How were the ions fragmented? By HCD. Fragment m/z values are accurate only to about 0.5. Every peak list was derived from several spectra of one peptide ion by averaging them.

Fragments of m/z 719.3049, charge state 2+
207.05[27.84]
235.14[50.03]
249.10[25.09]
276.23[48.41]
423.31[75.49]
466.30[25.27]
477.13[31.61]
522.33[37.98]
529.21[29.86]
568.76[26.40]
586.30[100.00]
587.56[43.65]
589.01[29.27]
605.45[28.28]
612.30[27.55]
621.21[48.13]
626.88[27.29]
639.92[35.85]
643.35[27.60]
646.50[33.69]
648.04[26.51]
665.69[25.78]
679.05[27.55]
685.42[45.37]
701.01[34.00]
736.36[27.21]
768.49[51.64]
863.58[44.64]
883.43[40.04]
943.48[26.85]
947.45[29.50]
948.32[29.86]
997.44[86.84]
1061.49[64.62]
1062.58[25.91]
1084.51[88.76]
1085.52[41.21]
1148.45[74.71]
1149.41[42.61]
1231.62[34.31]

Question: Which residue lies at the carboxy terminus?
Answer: Lysine [K].

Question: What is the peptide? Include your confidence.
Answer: AAFSNDM(+15.99)VYM(+15.99)EK
ID confidence: very strong, 99%

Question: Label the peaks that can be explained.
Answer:
276.23,y2
423.31,y3
586.30,y4
685.42,y5
947.45,y7
1061.49,y8
1148.45,y9
736.36,b7-NH3
997.44,b9-H2O
1062.58,y8 M+1
1149.41,y9 M+1

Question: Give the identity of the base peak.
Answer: Ion: y4. m/z: 586.30. Corresponds to the last 4 residues (YMEK), charge 1+.